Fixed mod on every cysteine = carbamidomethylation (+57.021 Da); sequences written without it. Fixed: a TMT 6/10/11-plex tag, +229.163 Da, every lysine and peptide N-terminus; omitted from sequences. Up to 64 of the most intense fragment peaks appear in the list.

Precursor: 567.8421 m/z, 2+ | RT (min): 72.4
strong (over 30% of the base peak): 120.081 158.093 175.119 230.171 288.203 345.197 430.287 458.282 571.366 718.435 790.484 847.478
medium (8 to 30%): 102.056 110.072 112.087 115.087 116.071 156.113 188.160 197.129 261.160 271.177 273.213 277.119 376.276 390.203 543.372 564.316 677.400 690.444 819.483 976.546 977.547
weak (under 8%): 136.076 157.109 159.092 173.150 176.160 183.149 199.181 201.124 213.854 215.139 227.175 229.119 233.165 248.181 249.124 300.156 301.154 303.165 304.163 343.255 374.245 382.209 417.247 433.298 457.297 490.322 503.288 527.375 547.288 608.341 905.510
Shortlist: {"DLLFEIR": "near certain, 98%"}
Mods: only the fixed ones | Molecular formula: C50[13C]4H88N11[15N]O14 | Monoisotopic mass: 1133.6647 Da | Precursor mass error: +4.3 ppm | Explained intensity: 79% | Cleavages seen: 6 of 6 | Observed mass: 1133.670 Da | Stretches of unproven order: none
Matched peaks: b3 at 571.366 | y2 at 288.203 | y1 at 175.119 | b2 at 458.282 | b1 at 345.197 | immonium F at 120.081 | intact tag at 230.171 | b4 at 718.435 | y6 at 790.484 | y1-NH3 at 158.093 | a2 at 430.287 | b5 at 847.478 | y2-NH3 at 271.177 | immonium E at 102.056 | int(FE) at 277.119 | a3 at 543.372 | immonium R-NH3 at 112.087 | a4 at 690.444 | int(LFE) at 390.203 | a5 at 819.483 | y5 at 677.400 | int(LF) at 261.160 | y4 at 564.316 | y4-NH3 at 547.288 | int(LL) at 227.175 | int(FE-CO) at 249.124 | int(LL-CO) at 199.181 | y1-H2O at 157.109 | y3 at 417.247 | int(LF-CO) at 233.165 | int(LLFE) at 503.288 | int(LLF) at 374.245

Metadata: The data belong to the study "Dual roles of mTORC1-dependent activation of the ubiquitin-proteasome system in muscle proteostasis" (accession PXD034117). The specimen is from Mus musculus. Recorded for this sample: material: skeletal muscle. The digestion used trypsin. MS used: Q Exactive HF.